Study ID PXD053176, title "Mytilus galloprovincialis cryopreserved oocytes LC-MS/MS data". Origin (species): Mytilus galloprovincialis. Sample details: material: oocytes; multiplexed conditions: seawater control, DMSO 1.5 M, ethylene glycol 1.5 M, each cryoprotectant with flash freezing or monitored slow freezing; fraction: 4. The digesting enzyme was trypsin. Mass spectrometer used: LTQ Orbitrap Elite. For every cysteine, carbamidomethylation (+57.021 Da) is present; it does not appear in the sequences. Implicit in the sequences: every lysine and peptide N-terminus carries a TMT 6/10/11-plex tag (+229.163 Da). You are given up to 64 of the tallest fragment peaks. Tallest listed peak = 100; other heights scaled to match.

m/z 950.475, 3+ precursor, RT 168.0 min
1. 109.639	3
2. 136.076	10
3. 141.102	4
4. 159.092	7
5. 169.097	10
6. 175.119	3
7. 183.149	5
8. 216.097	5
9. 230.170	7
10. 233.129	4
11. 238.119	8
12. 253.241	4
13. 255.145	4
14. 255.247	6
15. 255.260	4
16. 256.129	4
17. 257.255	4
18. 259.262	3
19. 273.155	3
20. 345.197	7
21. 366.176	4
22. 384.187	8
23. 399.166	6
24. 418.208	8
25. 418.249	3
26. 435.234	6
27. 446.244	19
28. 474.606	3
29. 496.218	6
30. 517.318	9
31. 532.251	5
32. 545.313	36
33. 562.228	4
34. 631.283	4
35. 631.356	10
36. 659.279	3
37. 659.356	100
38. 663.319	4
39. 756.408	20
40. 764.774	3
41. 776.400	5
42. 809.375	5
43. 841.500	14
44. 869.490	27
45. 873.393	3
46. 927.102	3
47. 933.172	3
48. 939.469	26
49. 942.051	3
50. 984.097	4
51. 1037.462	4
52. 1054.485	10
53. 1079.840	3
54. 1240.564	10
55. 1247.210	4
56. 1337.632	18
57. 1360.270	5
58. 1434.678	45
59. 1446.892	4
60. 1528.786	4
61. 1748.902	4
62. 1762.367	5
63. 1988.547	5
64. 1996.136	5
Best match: DTVNPLPASQYPPWDYINNPYR - confident, 99%
Mods: only the fixed ones
Theoretical neutral mass: 2848.4023 Da
Intensity explained: 80%
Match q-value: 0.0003
Source protein: NADH dehydrogenase (Ubiquinone) 1 alpha subcomplex subunit 10 (MGAL_10B001464, A0A8B6EMD6)
Location: 42-63
Species: Mytilus galloprovincialis
Observed mass: 2848.403 Da
Stretches of unproven order: P7-Y11, P20-Y21
Peak assignments: b4 = 659.356, y11 = 1434.678, b3 = 545.313, b6 = 869.490, y7 = 939.469, b5 = 756.408, b2 = 446.244, y10 = 1337.632, a6 = 841.500, imm(Y) = 136.076, a4 = 631.356, y9 = 1240.564, y8 = 1054.485, PA internal = 169.097, a3 = 517.318, PAS-H2O internal = 238.119, y3-NH3 = 418.208, PASQ internal = 384.187, imm(W) = 159.092, intact tag = 230.170, b1 = 345.197, y3 = 435.234, PWD internal = 399.166, PPWD internal = 496.218, SQ internal = 216.097, y6 = 776.400, y4-NH3 = 532.251, y5 = 663.319, y8-NH3 = 1037.462, PA-CO internal = 141.102, PWDY internal = 562.228, PAS internal = 256.129, PPWDY internal = 659.279, a2 = 418.249, y1 = 175.119